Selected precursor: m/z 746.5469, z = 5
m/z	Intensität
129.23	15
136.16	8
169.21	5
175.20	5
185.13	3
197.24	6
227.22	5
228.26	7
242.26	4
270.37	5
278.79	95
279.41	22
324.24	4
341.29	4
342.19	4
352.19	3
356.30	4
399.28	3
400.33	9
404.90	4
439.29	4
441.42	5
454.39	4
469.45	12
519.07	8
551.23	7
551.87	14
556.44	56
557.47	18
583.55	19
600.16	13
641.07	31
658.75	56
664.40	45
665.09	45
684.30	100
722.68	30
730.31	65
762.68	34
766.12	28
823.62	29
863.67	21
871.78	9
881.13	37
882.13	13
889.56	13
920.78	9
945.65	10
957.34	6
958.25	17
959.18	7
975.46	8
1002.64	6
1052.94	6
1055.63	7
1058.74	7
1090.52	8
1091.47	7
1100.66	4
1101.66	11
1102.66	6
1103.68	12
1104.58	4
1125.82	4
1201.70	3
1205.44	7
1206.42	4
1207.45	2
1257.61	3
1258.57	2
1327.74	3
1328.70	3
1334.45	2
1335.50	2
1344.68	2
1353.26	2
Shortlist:
* KVQIPVSHPDPEPVSDNEDDSYDEEVHDPRAGR, 0.99
Mods: none
Calculated monoisotopic mass: 3727.6986 Da
Mass error: -0.1 ppm
Intensity explained: 52%
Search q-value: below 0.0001
From protein: Tight junction protein 1 (Tjp1, P39447)
Position in protein: 111-143
Observed mass: 3727.698 Da
Order taken from the database: K1-V2, P5-H8, P9-D10, P13-V14, S15-D16, H27-D28, P29-G32
Peak annotations:
imm(Y)	136.16
y1	175.20
b2	228.26
y5++	278.79
b3	356.30
y7++	404.90
y8++	454.39
b4	469.45
y5	556.44
y5 M+1	557.47
y10++	583.55
b11++	600.16
y11++	641.07
b12++	664.40
y12++	722.68
b14++	762.68
y13++	766.12
y14++	823.62
b16++	863.67
y15++	881.13
b8	889.56
b17++	920.78
y16++	945.65
y17++	1002.64
b10	1101.66
b10 M+1	1102.66
y19++	1103.68
y21++	1201.70
b12	1327.74
b12 M+1	1328.70

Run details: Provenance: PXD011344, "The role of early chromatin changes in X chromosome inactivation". The biological source of the sample is Mus musculus. Recorded for this sample: strain: TX1072 female embryonic stem cell line or derived clone; material: embryonic stem cell nuclear extract; extract: anti-FLAG immunoprecipitation, on-bead digest. Protein digestion was performed with trypsin. The measurements used Orbitrap Fusion as the mass spectrometer and HCD for fragmentation. Fragments were measured at unit resolution, so match them within 0.5 m/z.